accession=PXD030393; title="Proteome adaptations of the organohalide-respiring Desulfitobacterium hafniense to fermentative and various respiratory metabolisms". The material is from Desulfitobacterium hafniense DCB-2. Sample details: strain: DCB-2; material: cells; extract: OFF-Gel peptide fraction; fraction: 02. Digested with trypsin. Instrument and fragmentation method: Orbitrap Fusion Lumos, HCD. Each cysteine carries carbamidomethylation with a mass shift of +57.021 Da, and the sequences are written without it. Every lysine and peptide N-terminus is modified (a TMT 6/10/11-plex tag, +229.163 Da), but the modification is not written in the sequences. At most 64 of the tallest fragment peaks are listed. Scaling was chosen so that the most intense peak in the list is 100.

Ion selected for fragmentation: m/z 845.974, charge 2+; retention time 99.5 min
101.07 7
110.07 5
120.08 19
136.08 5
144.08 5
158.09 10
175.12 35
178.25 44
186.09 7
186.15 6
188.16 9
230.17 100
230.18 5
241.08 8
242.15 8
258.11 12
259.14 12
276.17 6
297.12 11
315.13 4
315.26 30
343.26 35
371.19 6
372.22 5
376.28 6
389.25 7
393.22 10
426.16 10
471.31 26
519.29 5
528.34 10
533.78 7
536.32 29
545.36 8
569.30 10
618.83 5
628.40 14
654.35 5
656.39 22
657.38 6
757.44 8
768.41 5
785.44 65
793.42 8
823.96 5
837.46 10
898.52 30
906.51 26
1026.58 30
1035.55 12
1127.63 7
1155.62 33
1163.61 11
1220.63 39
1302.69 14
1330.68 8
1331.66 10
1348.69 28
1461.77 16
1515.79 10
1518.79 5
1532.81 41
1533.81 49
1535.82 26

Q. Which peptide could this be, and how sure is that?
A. LQGQELQEFLTR
Estimated probability: 0.99

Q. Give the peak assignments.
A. 175.12 [y1 +R], 276.17 [y2 +T], 389.25 [y3 +L], 536.32 [y4 +F], 793.42 [y6 +QE], 906.51 [y7 +L], 1035.55 [y8 +E], 1163.61 [y9 +Q], 1220.63 [y10 +G], 1348.69 [y11 +Q], 343.26 [b1 +L], 471.31 [b2 +Q], 528.34 [b3 +G], 656.39 [b4 +Q], 785.44 [b5 +E], 898.52 [b6 +L], 1026.58 [b7 +Q], 1155.62 [b8 +E], 1302.69 [b9 +F], 158.09 [y1-NH3], 259.14 [y2-NH3], 372.22 [y3-NH3], 519.29 [y4-NH3], 1330.68 [y11-H2O], 1331.66 [y11-NH3], 768.41 [b5-NH3], 315.26 [a1], 628.40 [a4], 757.44 [a5], 1127.63 [a8], 837.46 [precursor-NH3(2+)], 186.09 [int QG], 242.15 [int LQ], 258.11 [int QE], 297.12 [int GQE-H2O], 315.13 [int GQE], 371.19 [int QEL], 101.07 [imm Q], 120.08 [imm F], 230.17 [intact tag]

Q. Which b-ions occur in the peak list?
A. b1, b2, b3, b4, b5, b6, b7, b8 and b9.

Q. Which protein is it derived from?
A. Uncharacterized protein (Dhaf_4202, B8FTW7), residues 38 to 49.

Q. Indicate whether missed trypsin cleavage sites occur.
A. Zero.

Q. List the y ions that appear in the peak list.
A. y1, y2, y3, y4, y6, y7, y8, y9, y10 and y11.